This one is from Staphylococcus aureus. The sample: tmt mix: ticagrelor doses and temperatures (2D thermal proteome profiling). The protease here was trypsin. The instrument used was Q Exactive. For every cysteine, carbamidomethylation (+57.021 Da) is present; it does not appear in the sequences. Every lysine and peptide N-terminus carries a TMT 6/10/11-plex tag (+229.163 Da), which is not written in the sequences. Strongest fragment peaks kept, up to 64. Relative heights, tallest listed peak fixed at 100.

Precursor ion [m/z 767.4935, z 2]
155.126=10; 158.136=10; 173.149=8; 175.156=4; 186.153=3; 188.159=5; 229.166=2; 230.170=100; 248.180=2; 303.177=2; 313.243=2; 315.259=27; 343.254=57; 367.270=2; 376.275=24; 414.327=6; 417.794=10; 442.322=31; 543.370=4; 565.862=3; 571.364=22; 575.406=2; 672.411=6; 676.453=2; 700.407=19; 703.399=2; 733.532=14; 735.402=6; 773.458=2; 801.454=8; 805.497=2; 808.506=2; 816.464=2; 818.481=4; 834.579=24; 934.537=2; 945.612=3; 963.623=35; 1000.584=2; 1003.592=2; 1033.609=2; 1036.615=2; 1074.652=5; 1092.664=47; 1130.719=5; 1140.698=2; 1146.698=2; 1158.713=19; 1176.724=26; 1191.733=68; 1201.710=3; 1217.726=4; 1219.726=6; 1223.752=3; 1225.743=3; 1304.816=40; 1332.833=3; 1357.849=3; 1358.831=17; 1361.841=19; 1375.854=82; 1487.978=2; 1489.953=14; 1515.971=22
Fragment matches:
tag ion: 230.170
a1: 315.259
b1: 343.254
y1: 376.275
a2: 414.327
b2: 442.322
a3: 543.370
b3: 571.364
a4: 672.411
b4: 700.407
y2: 733.532
a5: 773.458
b5: 801.454
y3: 834.579
y4-H2O: 945.612
y4: 963.623
y5-H2O: 1074.652
y5: 1092.664
a6: 1130.719
b6-H2O: 1140.698
b6: 1158.713
y6: 1191.733
Assignment: LVEETKK [confident]
Modified residues: only the fixed ones; Chemical formula: C61[13C]12H127N12[15N]3O19; Error: -1.4 ppm; Bond coverage: 6 of 6; Observed mass: 1532.972 Da